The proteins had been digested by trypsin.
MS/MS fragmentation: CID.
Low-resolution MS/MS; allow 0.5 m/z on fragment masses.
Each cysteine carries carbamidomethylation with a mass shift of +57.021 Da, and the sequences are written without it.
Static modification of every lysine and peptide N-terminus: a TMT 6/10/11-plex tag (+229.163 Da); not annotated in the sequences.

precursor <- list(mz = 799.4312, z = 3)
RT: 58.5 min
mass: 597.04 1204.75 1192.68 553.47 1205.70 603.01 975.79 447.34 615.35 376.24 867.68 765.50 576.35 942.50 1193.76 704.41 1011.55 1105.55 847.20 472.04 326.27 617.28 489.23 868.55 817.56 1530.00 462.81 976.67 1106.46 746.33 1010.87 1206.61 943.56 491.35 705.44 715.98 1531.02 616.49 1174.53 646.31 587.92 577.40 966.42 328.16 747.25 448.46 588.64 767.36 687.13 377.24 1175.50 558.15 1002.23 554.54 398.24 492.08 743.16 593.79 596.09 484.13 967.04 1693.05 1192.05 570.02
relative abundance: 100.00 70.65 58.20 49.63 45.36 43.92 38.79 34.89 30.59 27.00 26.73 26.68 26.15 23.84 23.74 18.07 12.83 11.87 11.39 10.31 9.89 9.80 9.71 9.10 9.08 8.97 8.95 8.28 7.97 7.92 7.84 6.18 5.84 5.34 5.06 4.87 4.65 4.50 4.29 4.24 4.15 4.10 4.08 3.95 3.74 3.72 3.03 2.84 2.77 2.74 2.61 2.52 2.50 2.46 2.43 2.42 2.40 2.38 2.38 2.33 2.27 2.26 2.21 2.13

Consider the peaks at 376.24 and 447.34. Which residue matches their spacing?
That is a gap of 71.10, so it matches alanine (A) (residue mass 71.04).

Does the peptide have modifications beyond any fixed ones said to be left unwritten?
No modifications to list.

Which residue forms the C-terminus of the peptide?
Lysine [K].

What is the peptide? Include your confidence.
TGQVPTEYVPEVYQEAK (near certain)

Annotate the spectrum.
376.24 y(1); 377.24 y(1)+i; 447.34 y(2); 448.46 y(2)+i; 472.04 b(7)(2+); 553.47 b(8)(2+); 576.35 y(3); 577.40 y(3)+i; 587.92 y(8)-18(2+); 593.79 b(9)-18(2+); 597.04 y(8)(2+); 603.01 b(9)(2+); 615.35 b(4); 616.49 b(4)+i; 646.31 y(9)(2+); 704.41 y(4); 705.44 y(4)+i; 715.98 b(11)(2+); 765.50 b(12)(2+); 847.20 b(13)(2+); 942.50 b(7); 943.56 b(7)+i; 975.79 b(15)(2+); 1002.23 b(16)-18(2+); 1105.55 b(8); 1106.46 b(8)+i; 1192.68 y(8); 1193.76 y(8)+i; 1204.75 b(9); 1205.70 b(9)+i

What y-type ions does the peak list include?
y1, y2, y3, y4, y8 and y9.

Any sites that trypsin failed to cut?
None were missed.